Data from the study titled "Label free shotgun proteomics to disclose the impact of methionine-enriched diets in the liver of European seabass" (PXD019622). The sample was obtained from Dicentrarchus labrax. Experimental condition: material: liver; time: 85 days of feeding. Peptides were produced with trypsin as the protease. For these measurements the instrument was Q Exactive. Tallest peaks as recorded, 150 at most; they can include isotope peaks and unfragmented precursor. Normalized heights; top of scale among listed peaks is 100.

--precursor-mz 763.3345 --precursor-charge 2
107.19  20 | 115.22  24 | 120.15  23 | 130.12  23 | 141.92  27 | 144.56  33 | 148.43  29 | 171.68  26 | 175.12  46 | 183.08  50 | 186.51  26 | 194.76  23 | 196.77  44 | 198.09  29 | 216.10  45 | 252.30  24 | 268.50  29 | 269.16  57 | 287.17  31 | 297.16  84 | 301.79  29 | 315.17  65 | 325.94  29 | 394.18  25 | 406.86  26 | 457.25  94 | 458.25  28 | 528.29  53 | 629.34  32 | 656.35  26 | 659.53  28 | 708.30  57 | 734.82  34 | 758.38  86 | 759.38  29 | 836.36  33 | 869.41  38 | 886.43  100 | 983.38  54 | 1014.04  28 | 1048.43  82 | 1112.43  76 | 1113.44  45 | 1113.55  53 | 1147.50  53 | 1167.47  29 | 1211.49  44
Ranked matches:
- AGSVVEM[Oxidation]QGDEMTR (confidence 0.99)
Modifications: oxidation on M7; Calculated mass: 1524.6548 Da; Precursor mass error: -0.3 ppm; Share of listed intensity explained: 38%; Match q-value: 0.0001; Protein: Isocitrate dehydrogenase [NADP] (idh1, A0A8C4IYQ0); Protein positions: 24-37; Measured neutral mass: 1524.654 Da; Order not fixed by the main ion series: A1-S3, G9-T13
Marked peaks: 175.12: y1, 198.09: b3-H2O, 216.10: b3, 287.17: a4, 297.16: b4-H2O, 315.17: b4, 708.30: y6, 836.36: y7, 983.38: y8, 1048.43: y9-CH4SO, 1112.43: y9, 1113.44: y9 M+1, 1147.50: y10-CH4SO, 1211.49: y10